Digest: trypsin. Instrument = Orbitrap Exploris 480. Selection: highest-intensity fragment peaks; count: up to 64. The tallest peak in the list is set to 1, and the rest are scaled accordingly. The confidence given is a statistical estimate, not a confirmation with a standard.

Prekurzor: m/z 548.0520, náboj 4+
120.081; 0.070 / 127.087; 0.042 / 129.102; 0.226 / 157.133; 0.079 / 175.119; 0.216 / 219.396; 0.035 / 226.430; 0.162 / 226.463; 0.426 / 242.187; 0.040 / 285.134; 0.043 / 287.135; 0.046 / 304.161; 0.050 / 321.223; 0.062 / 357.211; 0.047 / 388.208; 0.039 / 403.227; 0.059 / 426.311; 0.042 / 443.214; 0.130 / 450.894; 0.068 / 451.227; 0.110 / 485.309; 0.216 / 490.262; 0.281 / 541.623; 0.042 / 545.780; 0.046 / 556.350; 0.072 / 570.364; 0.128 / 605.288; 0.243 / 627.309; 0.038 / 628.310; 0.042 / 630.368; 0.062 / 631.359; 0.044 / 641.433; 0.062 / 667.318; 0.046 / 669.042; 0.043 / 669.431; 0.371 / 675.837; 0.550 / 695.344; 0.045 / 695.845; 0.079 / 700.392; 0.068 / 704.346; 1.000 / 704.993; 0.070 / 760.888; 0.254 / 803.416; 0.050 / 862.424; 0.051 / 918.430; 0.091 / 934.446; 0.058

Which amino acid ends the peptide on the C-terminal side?
R = arginine.

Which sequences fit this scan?
1. ALKISGVIGPYRETVDSVER [0.99]

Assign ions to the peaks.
[(175.119, "y(1)"), (304.161, "y(2)"), (403.227, "y(3)"), (490.262, "y(4)"), (605.288, "y(5)"), (934.446, "y(8)"), (545.780, "y(9)++"), (627.309, "y(10)++"), (675.837, "y(11)++"), (450.894, "y(11)+++"), (760.888, "y(13)++"), (426.311, "b(4)"), (570.364, "b(6)"), (669.431, "b(7)"), (287.135, "y(2)-NH3"), (667.318, "y(11)-NH3++"), (695.344, "y(12)-H2O++"), (157.133, "a(2)"), (641.433, "a(7)"), (242.187, "int(LK)"), (357.211, "int(ISGV)"), (451.227, "y(11)+++ 13C")]

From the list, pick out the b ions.
b4, b6 and b7.

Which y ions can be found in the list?
y1, y2, y3, y4, y5, y8, y9, y10, y11 and y13.

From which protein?
Laminin subunit beta-1 (LAMB1, P07942), residues 1206 to 1225.